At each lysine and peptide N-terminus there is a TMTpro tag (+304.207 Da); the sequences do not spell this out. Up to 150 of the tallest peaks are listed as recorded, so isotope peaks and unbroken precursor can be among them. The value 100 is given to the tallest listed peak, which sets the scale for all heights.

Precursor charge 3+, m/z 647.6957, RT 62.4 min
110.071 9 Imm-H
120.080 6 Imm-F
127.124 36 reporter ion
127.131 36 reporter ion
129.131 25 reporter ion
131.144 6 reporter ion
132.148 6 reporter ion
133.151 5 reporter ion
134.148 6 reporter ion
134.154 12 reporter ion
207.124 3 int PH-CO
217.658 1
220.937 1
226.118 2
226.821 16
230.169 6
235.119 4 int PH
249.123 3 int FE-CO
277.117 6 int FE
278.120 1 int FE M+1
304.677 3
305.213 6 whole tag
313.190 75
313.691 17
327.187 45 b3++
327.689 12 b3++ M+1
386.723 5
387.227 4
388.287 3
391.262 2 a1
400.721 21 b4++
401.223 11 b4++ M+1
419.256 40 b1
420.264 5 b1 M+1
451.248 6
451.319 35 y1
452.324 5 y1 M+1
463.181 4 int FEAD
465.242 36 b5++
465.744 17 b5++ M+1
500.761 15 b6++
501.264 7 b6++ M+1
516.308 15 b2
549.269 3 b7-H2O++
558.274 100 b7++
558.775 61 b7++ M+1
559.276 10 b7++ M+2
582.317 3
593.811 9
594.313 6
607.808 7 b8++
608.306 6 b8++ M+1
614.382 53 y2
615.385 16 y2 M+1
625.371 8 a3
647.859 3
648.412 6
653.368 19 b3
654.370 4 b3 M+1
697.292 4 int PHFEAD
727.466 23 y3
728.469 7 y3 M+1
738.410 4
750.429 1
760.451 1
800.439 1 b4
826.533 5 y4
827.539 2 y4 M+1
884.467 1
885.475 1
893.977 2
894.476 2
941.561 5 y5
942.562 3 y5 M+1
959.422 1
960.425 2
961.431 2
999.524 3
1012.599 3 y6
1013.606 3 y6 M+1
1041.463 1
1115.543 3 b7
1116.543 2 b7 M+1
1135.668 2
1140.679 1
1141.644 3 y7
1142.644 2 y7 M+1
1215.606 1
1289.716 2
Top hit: NPHFEADVIYK (50%); else NPHFEADVLYK (50%)

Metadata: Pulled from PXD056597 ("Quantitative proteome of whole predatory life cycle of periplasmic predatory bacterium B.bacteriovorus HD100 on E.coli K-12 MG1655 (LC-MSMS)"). Source organism: Bdellovibrio bacteriovorus HD100. Sample details: strain: HD100 and K-12 MG1655; material: cell pellet; genotype: wild type; medium: Ca/HEPES buffer. Proteins were proteolysed with trypsin. Run on Orbitrap Fusion Lumos.